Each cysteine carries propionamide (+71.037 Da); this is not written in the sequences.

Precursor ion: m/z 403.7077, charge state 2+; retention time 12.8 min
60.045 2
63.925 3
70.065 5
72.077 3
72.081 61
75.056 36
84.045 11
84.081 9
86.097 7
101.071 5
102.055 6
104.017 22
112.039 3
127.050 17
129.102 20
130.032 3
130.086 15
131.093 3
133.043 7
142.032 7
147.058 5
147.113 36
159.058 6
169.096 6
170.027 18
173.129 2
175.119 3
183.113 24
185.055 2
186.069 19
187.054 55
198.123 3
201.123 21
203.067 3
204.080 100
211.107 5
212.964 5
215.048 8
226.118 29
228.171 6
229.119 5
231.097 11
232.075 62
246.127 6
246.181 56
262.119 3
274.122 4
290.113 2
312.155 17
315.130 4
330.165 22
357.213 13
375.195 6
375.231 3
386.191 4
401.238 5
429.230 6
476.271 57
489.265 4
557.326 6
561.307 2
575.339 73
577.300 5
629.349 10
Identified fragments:
y(1): 147.113
y(2): 246.181
y(4): 476.271
y(5): 575.339
y(6)²⁺: 375.195
b(2): 232.075
y(1)-H2O: 129.102
y(1)-NH3: 130.086
y(2)-H2O: 228.171
y(3)-H2O: 357.213
y(5)-H2O: 557.326
a(2): 204.080
int. VT-CO: 173.129
int. VT-H2O: 183.113
int. VT: 201.123
int. EV-H2O: 211.107
int. EV: 229.119
int. TE: 231.097
int. CV-CO: 246.127
int. CV: 274.122
int. VTE-H2O: 312.155
int. VTE: 330.165
imm(V): 72.081
imm(E-H2O): 84.045
imm(K-NH3): 84.081
imm(E): 102.055
Possible identities:
1. GCVTEVK: 99%
Mods: only the fixed ones | Formula: C33H59N9O12S | Calculated mass: 805.4004 Da | Share of listed intensity explained: 66% | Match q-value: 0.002 | Protein match: Cathepsin S (CTSS, P25326) | Residues: 125-131 | Order not shown by the fragments: T4-E5

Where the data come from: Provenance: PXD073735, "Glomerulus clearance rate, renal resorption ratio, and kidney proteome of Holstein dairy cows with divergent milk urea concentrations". Organism: Bos taurus. Experimental condition: strain: German Holstein; material: kidney cortex and medulla; medium: total mixed ration, 15% crude protein. Protein cleavage by trypsin. The instrument in this experiment was Q Exactive HF.